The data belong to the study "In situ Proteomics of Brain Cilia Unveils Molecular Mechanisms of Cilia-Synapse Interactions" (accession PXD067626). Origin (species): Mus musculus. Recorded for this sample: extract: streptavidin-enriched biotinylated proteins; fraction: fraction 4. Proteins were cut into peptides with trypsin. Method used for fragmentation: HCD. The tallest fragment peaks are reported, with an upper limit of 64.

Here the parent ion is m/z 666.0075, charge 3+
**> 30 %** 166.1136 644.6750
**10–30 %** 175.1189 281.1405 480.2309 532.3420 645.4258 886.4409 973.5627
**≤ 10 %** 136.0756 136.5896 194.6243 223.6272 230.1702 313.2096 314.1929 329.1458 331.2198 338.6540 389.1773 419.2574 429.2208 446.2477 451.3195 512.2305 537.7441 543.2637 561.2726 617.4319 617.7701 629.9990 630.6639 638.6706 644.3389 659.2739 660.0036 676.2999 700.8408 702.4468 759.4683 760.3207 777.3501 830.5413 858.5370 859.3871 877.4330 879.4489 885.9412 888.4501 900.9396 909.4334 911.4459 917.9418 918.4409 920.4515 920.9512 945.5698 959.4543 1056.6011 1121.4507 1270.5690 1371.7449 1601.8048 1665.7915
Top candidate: (tmtpro)-NLIGGVDM(ox)VTDDDRR (high)
PTMs: a TMTpro tag on the N-terminus and oxidation on M8
Elemental formula: C75[13C]7H139N23[15N]2O30S
Theoretical neutral mass: 1995.0016 Da
Backbone bonds with an ion: 13 of 14
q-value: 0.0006
Organism: Mus musculus
Measured neutral mass: 1995.001 Da
Peptide ends: one end was not made by the enzyme
Residues whose order the peaks leave open: M8-V9
Marked peaks:
y2^2+	166.1136
y1	175.1189
y3^2+	223.6272
y4^2+	281.1405
y2-H2O	313.2096
y2-NH3	314.1929
internal GGVD	329.1458
y2	331.2198
y5^2+	338.6540
y6^2+	389.1773
b1	419.2574
y3-NH3	429.2208
y3	446.2477
y8-CH4SO^2+	480.2309
y8^2+	512.2305
b2	532.3420
y4-H2O	543.2637
y4	561.2726
a3	617.4319
precursor-CH4SO^3+	644.6750
b3	645.4258
y5-NH3	659.2739
precursor-H2O^3+	660.0036
y5	676.2999
b4	702.4468
b5	759.4683
y6-NH3	760.3207
y6	777.3501
a6	830.5413
b6	858.5370
y7-NH3	859.3871
b14^2+	911.4459
a7	945.5698
y8-CH4SO	959.4543
b7	973.5627
b8-CH4SO	1056.6011
y9-NH3	1121.4507
b11-CH4SO	1371.7449
b13-CH4SO	1601.8048
b13	1665.7915